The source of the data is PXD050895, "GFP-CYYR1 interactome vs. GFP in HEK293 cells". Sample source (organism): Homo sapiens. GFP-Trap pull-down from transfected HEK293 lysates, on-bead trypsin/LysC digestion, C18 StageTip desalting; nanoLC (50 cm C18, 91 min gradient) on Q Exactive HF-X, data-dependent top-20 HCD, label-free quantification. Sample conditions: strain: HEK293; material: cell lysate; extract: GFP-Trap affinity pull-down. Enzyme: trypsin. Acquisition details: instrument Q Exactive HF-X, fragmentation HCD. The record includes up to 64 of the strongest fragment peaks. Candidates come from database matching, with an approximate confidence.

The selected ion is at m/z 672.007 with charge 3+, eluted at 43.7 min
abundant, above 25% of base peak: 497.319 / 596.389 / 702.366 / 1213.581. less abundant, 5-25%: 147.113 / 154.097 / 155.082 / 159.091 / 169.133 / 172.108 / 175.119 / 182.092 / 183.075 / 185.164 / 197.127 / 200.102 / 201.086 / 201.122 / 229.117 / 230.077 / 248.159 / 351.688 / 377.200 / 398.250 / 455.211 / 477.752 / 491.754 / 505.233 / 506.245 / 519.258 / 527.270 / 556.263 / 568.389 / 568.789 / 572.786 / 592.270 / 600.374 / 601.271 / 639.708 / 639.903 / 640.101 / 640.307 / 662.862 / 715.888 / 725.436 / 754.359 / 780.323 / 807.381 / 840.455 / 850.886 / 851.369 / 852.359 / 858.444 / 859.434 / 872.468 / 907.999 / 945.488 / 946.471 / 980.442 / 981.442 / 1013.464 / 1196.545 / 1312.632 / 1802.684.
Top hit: RGALVVEDNDSGVPVEETK [99%]
Formula: C84H140N24O33
Explained intensity: 51%
Bonds covered: 14 of 18
Source protein: Pseudouridylate synthase 7 homolog (PUS7, Q96PZ0)
Precursor neutral mass: 2012.999 Da
Interpreted peaks:
* 147.113 = y1+
* 169.133 = int(VP-CO)
* 197.127 = int(VP)
* 201.122 = int(VE-CO)
* 229.117 = int(VE)
* 230.077 = int(DN)
* 248.159 = y2+
* 351.688 = y6++
* 377.200 = y3+
* 398.250 = b4+
* 455.211 = int(PVEE)
* 477.752 = b9++
* 497.319 = b5+
* 506.245 = y4+
* 556.263 = int(PVEET)
* 568.389 = a6+
* 596.389 = b6+
* 702.366 = y6+
* 725.436 = b7+
* 840.455 = b8+
* 858.444 = y8+
* 945.488 = y9+
* 1196.545 = b12-NH3+
* 1213.581 = b12+
* 1312.632 = b13+